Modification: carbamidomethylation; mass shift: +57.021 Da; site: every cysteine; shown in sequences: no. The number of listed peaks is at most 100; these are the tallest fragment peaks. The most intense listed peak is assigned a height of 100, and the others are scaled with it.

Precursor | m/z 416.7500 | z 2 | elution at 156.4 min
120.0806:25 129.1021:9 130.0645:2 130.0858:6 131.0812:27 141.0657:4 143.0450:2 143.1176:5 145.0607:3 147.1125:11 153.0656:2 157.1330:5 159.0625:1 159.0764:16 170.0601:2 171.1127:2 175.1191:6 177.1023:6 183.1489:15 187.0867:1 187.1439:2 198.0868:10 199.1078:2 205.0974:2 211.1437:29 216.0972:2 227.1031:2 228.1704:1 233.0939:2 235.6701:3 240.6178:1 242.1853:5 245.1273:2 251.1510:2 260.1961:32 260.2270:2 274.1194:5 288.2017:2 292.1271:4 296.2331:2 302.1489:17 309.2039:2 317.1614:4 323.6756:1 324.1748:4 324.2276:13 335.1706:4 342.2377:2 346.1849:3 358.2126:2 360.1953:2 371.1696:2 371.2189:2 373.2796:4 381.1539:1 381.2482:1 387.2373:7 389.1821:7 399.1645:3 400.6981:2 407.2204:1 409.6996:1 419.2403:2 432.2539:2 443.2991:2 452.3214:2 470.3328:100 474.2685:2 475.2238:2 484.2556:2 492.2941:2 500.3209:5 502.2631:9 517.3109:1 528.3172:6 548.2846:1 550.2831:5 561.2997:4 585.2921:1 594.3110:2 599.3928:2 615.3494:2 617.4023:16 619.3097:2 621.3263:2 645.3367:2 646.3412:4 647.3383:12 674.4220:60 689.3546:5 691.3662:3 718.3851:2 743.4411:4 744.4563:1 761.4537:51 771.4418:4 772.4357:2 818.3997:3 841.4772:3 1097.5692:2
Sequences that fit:
  ASGFPIIK | confident
PTMs: none | Calculated mass: 831.4854 Da | Mass error: +0.0 ppm | Bond coverage: 7 of 7 | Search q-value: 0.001 | Neutral mass: 831.485 Da | Order not shown by the fragments: none
Annotated peaks: 120.0806 Imm-F | 129.1021 y1-H2O | 130.0858 y1-NH3 | 131.0812 a2 | 141.0657 b2-H2O | 145.0607 int SG | 147.1125 y1 | 159.0764 b2 | 177.1023 int GF-CO | 183.1489 int PI-CO | 198.0868 b3-H2O | 205.0974 int GF | 211.1437 int PI | 216.0972 b3 | 235.6701 y4²⁺ | 242.1853 y2-H2O | 245.1273 int FP | 260.1961 y2 | 274.1194 int SGF-H2O | 292.1271 int SGF | 302.1489 int GFP | 309.2039 y5²⁺ | 324.2276 int PII | 358.2126 int FPI | 373.2796 y3 | 389.1821 int SGFP | 452.3214 y4-H2O | 470.3328 y4 | 617.4023 y5 | 674.4220 y6 | 743.4411 y7-H2O | 761.4537 y7

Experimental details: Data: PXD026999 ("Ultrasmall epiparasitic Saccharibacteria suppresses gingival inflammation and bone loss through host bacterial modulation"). The sample analysed here came from Schaalia odontolytica. Cells grown 24 h in BHI; SDS boiling, freeze-thaw and washes to purify cell walls; mutanolysin release of cell wall proteins; FASP trypsin digestion; C18 cleanup; nanoLC-MS/MS on Orbitrap Fusion. Sample conditions: material: cell wall; medium: brain heart infusion (BHI) broth; time: 24 h growth; extract: mutanolysin-released cell wall proteins. The proteins underwent trypsin digestion. Data were collected on Orbitrap Fusion.